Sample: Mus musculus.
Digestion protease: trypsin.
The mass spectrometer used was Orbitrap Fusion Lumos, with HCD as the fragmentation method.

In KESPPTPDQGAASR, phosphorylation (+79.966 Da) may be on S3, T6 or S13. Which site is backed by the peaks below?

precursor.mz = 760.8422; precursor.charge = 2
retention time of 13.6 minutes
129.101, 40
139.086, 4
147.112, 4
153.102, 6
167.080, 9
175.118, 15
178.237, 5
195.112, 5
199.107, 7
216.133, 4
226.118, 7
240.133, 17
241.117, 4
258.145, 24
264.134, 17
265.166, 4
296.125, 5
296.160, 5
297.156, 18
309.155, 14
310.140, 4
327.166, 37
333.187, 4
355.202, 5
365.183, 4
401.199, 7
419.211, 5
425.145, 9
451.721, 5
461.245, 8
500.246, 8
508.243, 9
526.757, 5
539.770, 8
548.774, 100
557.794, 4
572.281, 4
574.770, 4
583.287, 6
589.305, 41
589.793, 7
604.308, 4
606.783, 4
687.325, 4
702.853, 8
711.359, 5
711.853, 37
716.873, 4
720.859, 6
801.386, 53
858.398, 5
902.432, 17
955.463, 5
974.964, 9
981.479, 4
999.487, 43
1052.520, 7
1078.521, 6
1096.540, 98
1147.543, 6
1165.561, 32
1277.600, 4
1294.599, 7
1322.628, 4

site: S3 | peptide: KES(+79.97)PPTPDQGAASR. The modification must be on S3, not on T6, to fit y(11)++ at 548.774, y(10) at 999.487 and y(11) at 1096.540. Ion(s) y(11)++ at 548.774, y(8) at 801.386 and y(11) at 1096.540: match for S3, no match for S13.

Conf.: 0.99
Explained peaks: 175.118 y(1) | 195.112 internal PP | 199.107 internal PT | 240.133 b(2)-H2O | 241.117 b(2)-NH3 | 258.145 b(2) | 296.160 internal PPT | 327.166 b(3)-H3PO4 | 333.187 y(3) | 401.199 y(8)++ | 425.145 b(3) | 451.721 y(9)++ | 461.245 y(5) | 500.246 y(10)++ | 508.243 internal PPTPD | 539.770 y(11)-H2O++ | 548.774 y(11)++ | 572.281 y(6)-NH3 | 583.287 y(12)-H3PO4++ | 589.305 y(6) | 711.853 precursor-H3PO4++ | 801.386 y(8) | 902.432 y(9) | 981.479 y(10)-H2O | 999.487 y(10) | 1078.521 y(11)-H2O | 1096.540 y(11) | 1165.561 y(12)-H3PO4 | 1294.599 y(13)-H3PO4